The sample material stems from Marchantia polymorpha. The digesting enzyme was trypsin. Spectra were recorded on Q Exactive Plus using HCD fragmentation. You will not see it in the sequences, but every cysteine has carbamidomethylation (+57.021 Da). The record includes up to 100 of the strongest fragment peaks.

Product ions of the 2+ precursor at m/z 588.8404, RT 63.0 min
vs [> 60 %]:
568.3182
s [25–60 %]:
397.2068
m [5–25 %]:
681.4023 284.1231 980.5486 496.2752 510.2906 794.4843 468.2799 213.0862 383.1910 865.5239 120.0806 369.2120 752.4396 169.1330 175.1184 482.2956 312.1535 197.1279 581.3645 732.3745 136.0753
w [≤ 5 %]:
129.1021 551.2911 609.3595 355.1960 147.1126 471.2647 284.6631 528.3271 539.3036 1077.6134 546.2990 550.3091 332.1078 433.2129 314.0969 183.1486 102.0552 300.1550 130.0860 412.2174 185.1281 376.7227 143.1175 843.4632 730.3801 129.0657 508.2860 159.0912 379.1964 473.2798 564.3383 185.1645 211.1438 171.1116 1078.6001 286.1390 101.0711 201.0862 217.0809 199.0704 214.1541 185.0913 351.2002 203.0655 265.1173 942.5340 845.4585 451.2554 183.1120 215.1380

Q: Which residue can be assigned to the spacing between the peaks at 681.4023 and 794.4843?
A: Taking the difference yields 113.0820, in agreement with leucine or isoleucine (L/I), residue mass 113.0841.

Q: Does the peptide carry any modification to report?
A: Negative.

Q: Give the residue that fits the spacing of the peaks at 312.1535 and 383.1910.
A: gap=71.0375; residue=alanine (A); residue mass=71.0371

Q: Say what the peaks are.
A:
101.0711: internal AG-CO
129.0657: internal AG
169.1330: a2
175.1184: y1
183.1486: internal IP-CO
185.0913: internal PD-CO
185.1281: internal AL
197.1279: b2
211.1438: internal IP
213.0862: internal PD
284.1231: internal PDA
284.6631: y6++
300.1550: internal DAL
312.1535: b3
355.1960: a4
383.1910: b4
397.2068: internal PDAL
468.2799: a5
471.2647: y5
496.2752: b5
510.2906: internal PDALI
539.3036: y11++
551.2911: y6-NH3
568.3182: y6
581.3645: a6
609.3595: b6
681.4023: y7
794.4843: y8
865.5239: y9
980.5486: y10

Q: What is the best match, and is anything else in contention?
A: VPDALIPPAGAR (99%)